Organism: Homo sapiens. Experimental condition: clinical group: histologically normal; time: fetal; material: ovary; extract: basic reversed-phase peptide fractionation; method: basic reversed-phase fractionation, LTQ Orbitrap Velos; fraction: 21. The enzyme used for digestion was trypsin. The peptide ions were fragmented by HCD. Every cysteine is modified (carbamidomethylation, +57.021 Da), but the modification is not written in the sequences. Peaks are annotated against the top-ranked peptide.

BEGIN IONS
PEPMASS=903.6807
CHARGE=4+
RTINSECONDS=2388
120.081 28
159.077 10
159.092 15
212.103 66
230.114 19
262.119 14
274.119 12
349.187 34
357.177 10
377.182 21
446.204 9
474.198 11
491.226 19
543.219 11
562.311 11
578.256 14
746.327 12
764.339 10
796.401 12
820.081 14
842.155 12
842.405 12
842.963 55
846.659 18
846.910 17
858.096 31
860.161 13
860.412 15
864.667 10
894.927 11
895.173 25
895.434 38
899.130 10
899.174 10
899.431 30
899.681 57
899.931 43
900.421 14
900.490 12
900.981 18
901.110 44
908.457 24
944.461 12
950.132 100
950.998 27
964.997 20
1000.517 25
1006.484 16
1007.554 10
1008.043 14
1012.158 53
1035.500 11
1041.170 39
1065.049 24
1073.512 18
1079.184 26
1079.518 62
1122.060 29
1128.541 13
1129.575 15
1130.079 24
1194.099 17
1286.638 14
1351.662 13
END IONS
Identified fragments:
F immonium	120.081
b2	159.077
W immonium	159.092
b3-H2O	212.103
b3	230.114
internal FN	262.119
internal SW	274.119
a4	349.187
b4	377.182
b5-NH3	474.198
b5	491.226
y14+++	562.311
b6	578.256
b7-H2O	746.327
b7	764.339
y20+++	796.401
y21+++	820.081
y14++	842.963
y22+++	858.096
parent-H2O++++	899.174
parent-NH3++++	899.431
parent-NH3++++ 13C	899.681
parent-NH3++++ 13C2	899.931
y23+++	901.110
y24+++	950.132
y16++	950.998
y25+++	1012.158
y26+++	1041.170
y18++	1065.049
y27+++	1079.184
y27+++ 13C	1079.518
y19++	1129.575
y19++ 13C	1130.079
y20++	1194.099
y22++	1286.638
Likeliest peptide: ASAFNSWFENAEEDLTDPVRCNSLEEIKALR
Confidence in the match: 0.99
Calculated mass: 3610.6998 Da
Mass error: -1.7 ppm
Precursor neutral mass: 3610.694 Da